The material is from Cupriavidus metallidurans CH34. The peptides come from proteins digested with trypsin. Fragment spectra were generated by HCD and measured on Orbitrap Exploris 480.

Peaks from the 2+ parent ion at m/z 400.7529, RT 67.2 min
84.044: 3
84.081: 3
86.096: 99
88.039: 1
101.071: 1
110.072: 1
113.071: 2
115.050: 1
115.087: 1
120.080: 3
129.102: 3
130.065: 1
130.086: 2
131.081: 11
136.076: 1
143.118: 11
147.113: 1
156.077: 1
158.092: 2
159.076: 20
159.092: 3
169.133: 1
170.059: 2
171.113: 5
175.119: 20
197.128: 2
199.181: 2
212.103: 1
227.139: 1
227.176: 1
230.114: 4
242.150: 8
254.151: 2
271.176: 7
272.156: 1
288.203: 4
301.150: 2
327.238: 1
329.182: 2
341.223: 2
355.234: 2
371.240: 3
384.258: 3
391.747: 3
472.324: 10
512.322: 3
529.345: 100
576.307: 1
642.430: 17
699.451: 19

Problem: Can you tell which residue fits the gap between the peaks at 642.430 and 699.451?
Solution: The difference is 57.021, which corresponds to glycine (G), residue mass 57.021.

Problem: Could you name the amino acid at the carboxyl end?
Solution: Arginine, symbol R.

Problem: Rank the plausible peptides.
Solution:
- TGIGALLR (prob. 99%)

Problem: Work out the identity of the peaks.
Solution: y(1) at 175.119; y(2) at 288.203; y(4) at 472.324; y(5) at 529.345; y(6) at 642.430; y(7) at 699.451; b(2) at 159.076; b(4) at 329.182; y(1)-NH3 at 158.092; y(2)-NH3 at 271.176; y(3)-NH3 at 384.258; y(5)-NH3 at 512.322; b(3)-H2O at 254.151; a(2) at 131.081; parent-H2O²⁺ at 391.747; internal-GI-CO at 143.118; internal-GI at 171.113; internal-LL-CO at 199.181; internal-LL at 227.176; internal-IGA at 242.150; internal-IGAL at 355.234; imm L/I at 86.096

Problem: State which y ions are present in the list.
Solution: y1, y2, y4, y5, y6 and y7.

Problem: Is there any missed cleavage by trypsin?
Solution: None were missed.